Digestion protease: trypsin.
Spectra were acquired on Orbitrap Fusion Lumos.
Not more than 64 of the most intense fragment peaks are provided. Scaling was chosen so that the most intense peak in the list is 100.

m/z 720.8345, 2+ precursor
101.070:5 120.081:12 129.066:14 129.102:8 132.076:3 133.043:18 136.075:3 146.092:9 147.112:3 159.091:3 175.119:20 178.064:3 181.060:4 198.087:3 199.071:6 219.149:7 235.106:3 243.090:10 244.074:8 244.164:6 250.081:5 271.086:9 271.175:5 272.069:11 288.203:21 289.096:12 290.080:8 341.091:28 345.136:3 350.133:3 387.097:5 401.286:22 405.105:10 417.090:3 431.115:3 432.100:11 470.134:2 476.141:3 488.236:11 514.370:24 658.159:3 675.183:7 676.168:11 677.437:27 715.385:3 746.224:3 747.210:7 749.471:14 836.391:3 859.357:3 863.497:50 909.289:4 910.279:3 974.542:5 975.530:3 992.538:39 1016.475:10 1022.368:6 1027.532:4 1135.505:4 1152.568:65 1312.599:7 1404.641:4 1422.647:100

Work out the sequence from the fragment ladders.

A precursor at m/z 720.8345 with charge 2+ means a neutral mass of 1439.654 Da.

y ladder from the C-terminus, baseline water + proton = 19.018:
y1 175.119: +156.101 = R
y2 288.203: +113.084 = L/I
y3 401.286: +113.083 = L/I
y4 514.370: +113.084 = L/I
y5 677.437: +163.067 = Y
y 863.497: +186.060 = a gap (could be W, or A + D, or E + G, in either order)
y 992.538: +129.041 = E
y 1152.568: +160.030 = C(+57.02)
y 1312.599: +160.031 = C(+57.02)
Gap from the last y ion to MH+: 128.06 = Q

So far the sequence reads QC(+57.02)C(+57.02)E[186.060]YLLLR, with masses in place of the unread parts. L = Leu or Ile.

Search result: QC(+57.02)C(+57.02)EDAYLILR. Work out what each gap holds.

186.060 Da is DA, whose residues add up to 186.064.
Total: 1439.654 Da calculated, 1439.654 Da from the precursor.

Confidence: 99%
Peak identities:
- y9, 1152.568
- y7, 863.497
- y8, 992.538
- y5, 677.437
- y4, 514.370
- y3, 401.286
- y2, 288.203
- y1, 175.119
- Imm-C(cam), 133.043
- b2, 289.096
- b5-NH3, 676.168
- b3-NH3, 432.100
- b2-NH3, 272.069
- internal C(+57.02)ED, 405.105
- b2-H2O, 271.086
- internal C(+57.02)E, 290.080
- b5-H2O, 675.183
- y10, 1312.599
- b6-NH3, 747.210
- b8-H2O, 1022.368
- internal C(+57.02)ED-H2O, 387.097
- y2-NH3, 271.175
- a1, 101.070
- b7-H2O, 909.289
- b3-H2O, 431.115
- internal C(+57.02)EDA, 476.141
- internal DAY, 350.133
- b6-H2O, 746.224
- Imm-Y, 136.075
- internal AY, 235.106